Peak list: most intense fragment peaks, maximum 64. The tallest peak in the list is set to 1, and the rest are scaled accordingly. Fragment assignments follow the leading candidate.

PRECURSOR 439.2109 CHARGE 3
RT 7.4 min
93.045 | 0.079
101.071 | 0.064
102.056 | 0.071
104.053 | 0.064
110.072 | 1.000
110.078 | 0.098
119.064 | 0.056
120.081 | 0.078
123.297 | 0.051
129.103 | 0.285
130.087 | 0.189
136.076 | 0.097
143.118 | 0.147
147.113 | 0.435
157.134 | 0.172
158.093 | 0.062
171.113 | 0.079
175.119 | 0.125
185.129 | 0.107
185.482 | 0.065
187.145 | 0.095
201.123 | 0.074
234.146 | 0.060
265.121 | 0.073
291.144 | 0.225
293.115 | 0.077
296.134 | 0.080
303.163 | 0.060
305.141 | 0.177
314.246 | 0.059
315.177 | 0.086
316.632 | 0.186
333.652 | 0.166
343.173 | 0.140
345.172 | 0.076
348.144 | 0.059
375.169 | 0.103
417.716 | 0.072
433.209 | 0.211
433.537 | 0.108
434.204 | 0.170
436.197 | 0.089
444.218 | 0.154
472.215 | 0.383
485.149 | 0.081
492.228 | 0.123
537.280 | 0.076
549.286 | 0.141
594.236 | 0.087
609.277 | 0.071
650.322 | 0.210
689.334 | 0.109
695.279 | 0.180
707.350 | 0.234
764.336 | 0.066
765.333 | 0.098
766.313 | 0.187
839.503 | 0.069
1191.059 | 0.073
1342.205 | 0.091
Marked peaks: y(1) 175.119, y(3) 436.197, y(4) 549.286, y(5) 650.322, y(6) 707.350, b(3) 343.173, b(4) 472.215, b(5) 609.277, b(5) 2+ 305.141, b(6) 2+ 333.652, y(1)-NH3 158.093, y(6)-H2O 689.334, y(6)-H2O 2+ 345.172, b(5)-H2O 2+ 296.134, b(7)-H2O 2+ 375.169, a(3) 315.177, a(4) 444.218, precursor-H2O 3+ 433.209, precursor-NH3 3+ 433.537, imm. E 102.056, imm. H 110.072
Candidate peptides:
- RGEEHGTITC(cam)R (prob. 99%)
Calculated monoisotopic mass: 1314.6099 Da | Intensity explained: 46% | Backbone bonds with an ion: 7 of 10 | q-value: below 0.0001

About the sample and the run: enzyme=trypsin. Spectra were acquired by HCD fragmentation.